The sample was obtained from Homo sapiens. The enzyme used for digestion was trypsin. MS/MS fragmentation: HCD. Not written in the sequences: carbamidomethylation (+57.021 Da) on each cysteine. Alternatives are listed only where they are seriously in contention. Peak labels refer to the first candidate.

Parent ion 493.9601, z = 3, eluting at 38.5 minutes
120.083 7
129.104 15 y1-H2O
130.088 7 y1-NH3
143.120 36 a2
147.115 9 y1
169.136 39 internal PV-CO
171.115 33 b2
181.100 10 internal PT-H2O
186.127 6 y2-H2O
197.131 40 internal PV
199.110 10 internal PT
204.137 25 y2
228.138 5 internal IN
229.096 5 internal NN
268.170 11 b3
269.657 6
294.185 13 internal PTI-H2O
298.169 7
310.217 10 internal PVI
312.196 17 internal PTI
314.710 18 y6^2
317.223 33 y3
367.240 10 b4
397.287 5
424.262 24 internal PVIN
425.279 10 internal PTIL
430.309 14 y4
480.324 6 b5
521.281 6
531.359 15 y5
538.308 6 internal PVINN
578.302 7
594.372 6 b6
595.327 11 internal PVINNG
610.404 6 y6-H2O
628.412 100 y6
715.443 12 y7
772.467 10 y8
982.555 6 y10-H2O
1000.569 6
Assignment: VAPVINNGSPTILGK
Estimated probability: 99%
Mods: none; Calculated mass: 1478.8457 Da; Protein: Metastasis-associated protein MTA1 (MTA1, Q13330); Protein positions: 568-582; Protein's organism: Homo sapiens; Stretches of unproven order: V1-A2